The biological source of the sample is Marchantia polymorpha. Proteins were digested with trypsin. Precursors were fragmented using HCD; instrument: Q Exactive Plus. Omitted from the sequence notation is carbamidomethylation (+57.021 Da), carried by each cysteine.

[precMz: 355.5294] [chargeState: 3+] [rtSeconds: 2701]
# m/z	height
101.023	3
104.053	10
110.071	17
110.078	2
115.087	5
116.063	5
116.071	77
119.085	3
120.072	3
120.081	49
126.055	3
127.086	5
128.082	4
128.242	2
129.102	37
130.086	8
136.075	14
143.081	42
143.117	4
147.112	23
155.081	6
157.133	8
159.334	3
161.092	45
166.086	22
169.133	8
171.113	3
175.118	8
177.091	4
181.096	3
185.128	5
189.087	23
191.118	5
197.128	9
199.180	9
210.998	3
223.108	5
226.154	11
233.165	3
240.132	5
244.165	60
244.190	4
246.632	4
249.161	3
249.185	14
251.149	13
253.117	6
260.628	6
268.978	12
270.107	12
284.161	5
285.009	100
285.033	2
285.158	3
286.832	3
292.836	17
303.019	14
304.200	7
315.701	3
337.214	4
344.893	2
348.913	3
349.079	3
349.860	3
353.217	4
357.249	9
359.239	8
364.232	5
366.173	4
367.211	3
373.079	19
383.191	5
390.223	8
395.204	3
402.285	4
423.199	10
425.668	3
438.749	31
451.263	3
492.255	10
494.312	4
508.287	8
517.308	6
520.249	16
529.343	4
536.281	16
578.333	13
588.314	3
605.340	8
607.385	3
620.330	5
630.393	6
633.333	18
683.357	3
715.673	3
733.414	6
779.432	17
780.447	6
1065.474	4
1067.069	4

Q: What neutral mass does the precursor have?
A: That works out to 1063.566 Da: (m/z − 1.00728) × 3.

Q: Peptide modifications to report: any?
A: None to report.

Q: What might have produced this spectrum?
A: STPGDLHLPK (99%)

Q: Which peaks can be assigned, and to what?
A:
ion	m/z
y2	244.165
a2	161.092
y1-H2O	129.102
y8^2+	438.749
y1	147.112
b2	189.087
int. PGDLHL	633.333
y8^3+	292.836
y7	779.432
immonium H	110.071
int. PGDLH	520.249
int. PGD	270.107
y2-H2O	226.154
int. GDLH	423.199
y3	357.249
y7^2+	390.223
y1-NH3	130.086
y5^2+	304.200
int. PGDL	383.191
int. LHL	364.232
int. DLH	366.173
y4	494.312
y5	607.385